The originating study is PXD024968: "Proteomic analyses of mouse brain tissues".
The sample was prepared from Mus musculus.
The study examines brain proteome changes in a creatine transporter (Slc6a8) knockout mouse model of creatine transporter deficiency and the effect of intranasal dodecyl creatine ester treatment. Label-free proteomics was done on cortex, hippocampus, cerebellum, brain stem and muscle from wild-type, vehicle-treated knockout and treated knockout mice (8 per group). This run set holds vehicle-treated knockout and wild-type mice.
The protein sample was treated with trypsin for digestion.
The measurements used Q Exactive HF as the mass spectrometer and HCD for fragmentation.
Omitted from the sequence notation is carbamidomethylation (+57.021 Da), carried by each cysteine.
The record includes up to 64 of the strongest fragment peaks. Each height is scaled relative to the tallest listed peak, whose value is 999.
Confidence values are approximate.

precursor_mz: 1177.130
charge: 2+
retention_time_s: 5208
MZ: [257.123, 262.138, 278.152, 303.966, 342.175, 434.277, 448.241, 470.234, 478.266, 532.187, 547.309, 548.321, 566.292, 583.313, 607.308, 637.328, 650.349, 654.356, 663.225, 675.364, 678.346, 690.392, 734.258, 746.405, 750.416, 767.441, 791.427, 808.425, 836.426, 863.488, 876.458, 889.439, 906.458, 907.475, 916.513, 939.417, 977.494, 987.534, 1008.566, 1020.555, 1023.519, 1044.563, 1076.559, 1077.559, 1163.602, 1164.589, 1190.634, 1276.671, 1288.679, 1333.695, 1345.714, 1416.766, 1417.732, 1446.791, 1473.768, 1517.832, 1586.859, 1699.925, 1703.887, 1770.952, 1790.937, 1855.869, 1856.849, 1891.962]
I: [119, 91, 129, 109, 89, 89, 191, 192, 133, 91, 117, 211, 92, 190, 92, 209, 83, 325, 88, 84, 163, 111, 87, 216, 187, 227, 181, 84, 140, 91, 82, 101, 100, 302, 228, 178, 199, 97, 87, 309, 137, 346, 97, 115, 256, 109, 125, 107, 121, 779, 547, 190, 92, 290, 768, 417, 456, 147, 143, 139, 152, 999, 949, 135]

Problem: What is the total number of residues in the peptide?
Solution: Length: 22 residues.

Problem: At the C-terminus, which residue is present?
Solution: Lysine [K].

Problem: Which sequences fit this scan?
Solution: LKGYTSWAIGLSVADLAESIMK
Posterior probability: 0.99

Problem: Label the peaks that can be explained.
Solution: 278.152 (y2), 478.266 (y4), 607.308 (y5), 678.346 (y6), 791.427 (y7), 906.458 (y8), 977.494 (y9), 1076.559 (y10), 1163.602 (y11), 1276.671 (y12), 1333.695 (y13), 1446.791 (y14), 1517.832 (y15), 1703.887 (y16), 1790.937 (y17), 1891.962 (y18), 650.349 (b6), 836.426 (b7), 907.475 (b8), 1020.555 (b9), 1077.559 (b10), 1190.634 (b11), 889.439 (y8-NH3), 750.416 (y15-H2O^2+)

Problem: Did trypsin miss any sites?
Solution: The missed-cleavage count is 1, with no cut after K2.

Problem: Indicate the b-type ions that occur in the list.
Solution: b6, b7, b8, b9, b10 and b11.